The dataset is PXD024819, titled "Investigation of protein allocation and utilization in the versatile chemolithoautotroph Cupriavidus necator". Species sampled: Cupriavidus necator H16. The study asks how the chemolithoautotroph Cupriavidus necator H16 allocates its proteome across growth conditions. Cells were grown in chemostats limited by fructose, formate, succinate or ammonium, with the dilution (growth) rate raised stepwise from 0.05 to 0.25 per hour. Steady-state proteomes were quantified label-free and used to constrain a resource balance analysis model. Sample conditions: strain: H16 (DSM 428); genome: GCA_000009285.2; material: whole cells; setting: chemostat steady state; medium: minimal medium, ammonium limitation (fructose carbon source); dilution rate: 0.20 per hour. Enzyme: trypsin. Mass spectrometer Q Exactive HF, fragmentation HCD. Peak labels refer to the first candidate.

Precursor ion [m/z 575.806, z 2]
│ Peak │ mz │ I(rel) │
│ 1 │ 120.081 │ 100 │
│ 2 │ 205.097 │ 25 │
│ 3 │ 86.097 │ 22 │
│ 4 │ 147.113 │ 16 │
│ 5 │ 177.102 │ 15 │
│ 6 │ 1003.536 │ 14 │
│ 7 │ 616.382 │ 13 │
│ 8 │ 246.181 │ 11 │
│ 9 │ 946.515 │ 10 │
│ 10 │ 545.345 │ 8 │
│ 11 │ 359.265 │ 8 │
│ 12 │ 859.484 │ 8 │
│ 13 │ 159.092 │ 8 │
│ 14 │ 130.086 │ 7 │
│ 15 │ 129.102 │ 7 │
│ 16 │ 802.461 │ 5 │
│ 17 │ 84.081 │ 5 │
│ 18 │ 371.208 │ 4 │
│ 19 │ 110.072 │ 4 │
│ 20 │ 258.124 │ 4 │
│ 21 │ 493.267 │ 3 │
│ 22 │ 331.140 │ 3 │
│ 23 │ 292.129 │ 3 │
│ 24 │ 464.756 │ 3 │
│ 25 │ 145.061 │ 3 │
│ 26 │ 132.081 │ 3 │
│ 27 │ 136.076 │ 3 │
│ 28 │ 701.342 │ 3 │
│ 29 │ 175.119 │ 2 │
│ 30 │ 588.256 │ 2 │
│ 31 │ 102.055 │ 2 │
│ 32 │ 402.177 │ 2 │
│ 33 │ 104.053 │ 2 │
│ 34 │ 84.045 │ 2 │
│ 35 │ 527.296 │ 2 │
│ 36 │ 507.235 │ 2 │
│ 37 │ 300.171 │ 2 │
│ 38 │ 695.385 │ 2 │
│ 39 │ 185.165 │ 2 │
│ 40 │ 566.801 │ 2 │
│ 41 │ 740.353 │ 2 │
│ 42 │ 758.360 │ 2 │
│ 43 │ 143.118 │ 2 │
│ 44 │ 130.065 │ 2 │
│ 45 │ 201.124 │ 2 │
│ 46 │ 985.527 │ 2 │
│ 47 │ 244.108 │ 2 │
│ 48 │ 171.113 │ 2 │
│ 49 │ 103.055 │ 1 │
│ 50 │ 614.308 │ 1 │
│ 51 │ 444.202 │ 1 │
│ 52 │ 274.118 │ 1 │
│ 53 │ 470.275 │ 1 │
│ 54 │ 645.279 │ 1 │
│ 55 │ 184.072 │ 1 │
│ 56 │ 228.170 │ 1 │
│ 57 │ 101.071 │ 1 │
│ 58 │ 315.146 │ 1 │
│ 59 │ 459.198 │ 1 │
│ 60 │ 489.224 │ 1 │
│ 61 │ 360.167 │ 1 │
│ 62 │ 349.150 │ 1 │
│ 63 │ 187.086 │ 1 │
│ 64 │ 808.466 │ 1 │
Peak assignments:
- 147.113: y1 +K
- 246.181: y2 +V
- 359.265: y3 +L
- 545.345: y4 +W
- 616.382: y5 +A
- 802.461: y6 +W
- 859.484: y7 +G
- 946.515: y8 +S
- 1003.536: y9 +G
- 205.097: b2 +FG
- 292.129: b3 +S
- 349.150: b4 +G
- 129.102: y1-H2O
- 130.086: y1-NH3
- 228.170: y2-H2O
- 464.756: y8-H2O++
- 985.527: y9-H2O
- 493.267: y9-H2O++
- 187.086: b2-H2O
- 274.118: b3-H2O
- 331.140: b4-H2O
- 588.256: b6-H2O
- 177.102: a2
- 566.801: precursor-H2O++
- 145.061: int GS
- 244.108: int GW
- 258.124: int WA
- 300.171: int WL
- 315.146: int GWA
- 371.208: int AWL
- 402.177: int SGWA
- 444.202: int WAW
- 470.275: int AWLV
- 84.081: immonium K-NH3
- 86.097: immonium L/I
- 120.081: immonium F
- 159.092: immonium W
Top hit: FGSGWAWLVK
Conf.: 0.99
Calculated monoisotopic mass: 1149.5971 Da
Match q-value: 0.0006
Neutral mass: 1149.597 Da
Termini: one end was not made by the enzyme
Residues whose order the peaks leave open: none